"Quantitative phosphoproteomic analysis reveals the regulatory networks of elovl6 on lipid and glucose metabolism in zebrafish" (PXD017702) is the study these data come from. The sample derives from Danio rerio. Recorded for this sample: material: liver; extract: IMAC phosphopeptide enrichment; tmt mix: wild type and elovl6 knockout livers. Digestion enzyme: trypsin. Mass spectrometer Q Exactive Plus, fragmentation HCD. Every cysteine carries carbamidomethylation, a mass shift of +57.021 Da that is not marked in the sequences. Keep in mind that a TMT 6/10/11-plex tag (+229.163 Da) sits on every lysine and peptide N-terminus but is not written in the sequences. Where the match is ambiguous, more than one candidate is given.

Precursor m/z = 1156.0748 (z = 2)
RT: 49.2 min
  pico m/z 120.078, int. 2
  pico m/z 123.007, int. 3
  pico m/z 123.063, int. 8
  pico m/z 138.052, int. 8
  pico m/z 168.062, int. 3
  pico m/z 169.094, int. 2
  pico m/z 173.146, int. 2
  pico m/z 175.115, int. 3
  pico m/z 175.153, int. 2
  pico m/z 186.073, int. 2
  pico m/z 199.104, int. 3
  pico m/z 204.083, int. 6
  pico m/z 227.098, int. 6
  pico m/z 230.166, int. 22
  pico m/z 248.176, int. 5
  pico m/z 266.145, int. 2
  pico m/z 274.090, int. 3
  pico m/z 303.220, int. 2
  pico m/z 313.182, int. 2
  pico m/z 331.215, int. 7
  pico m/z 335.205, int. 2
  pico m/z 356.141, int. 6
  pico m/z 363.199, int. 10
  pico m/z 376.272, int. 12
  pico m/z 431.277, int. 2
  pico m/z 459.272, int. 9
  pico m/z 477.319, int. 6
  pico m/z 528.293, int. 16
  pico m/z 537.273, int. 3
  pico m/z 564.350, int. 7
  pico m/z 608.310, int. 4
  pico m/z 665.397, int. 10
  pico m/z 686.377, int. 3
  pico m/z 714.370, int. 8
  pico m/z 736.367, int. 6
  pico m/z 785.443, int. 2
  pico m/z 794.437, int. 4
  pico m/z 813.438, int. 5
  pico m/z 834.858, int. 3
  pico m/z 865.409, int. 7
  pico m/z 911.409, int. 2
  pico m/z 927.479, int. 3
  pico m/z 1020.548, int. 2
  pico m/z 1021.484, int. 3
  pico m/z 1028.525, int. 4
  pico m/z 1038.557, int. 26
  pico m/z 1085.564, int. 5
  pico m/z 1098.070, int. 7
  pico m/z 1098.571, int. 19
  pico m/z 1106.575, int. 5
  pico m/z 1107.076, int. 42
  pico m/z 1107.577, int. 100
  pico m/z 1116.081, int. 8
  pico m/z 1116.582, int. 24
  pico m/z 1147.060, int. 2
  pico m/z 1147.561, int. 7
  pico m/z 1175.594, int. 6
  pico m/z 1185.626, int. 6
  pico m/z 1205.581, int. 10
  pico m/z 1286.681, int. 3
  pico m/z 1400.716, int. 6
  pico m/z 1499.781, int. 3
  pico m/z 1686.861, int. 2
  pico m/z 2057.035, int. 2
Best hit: TQS[Phospho]WVNTFPFETSTK
Probability correct: 99%
Modifications: phosphorylation on S3
Molecular formula: C97[13C]8H158N21[15N]2O33P
Monoisotopic mass: 2310.1339 Da
Precursor error: +0.5 ppm
Intensity explained: 61%
Backbone bonds with an ion: 12 of 14
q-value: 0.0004
From protein: 3 beta-hydroxysteroid dehydrogenase type 7 isoform X1 (hsd3b7, F1QEV3)
Protein positions: 352-366
Neutral mass: 2310.135 Da
Fragment assignments:
376.272 y1
477.319 y2
564.350 y3
665.397 y4
794.437 y5
1038.557 y7
1185.626 y8
1286.681 y9
1400.716 y10
1499.781 y11
331.215 b1
459.272 b2
911.409 b5
1020.548 y7-H2O
528.293 b3-H3PO4
714.370 b4-H3PO4
813.438 b5-H3PO4
927.479 b6-H3PO4
1028.525 b7-H3PO4
1175.594 b8-H3PO4
303.220 a1
431.277 a2
1107.076 prec-H3PO4++
1147.060 prec-H2O++
120.078 imm(F)
230.166 whole tag
1107.577 prec-H3PO4++ 13C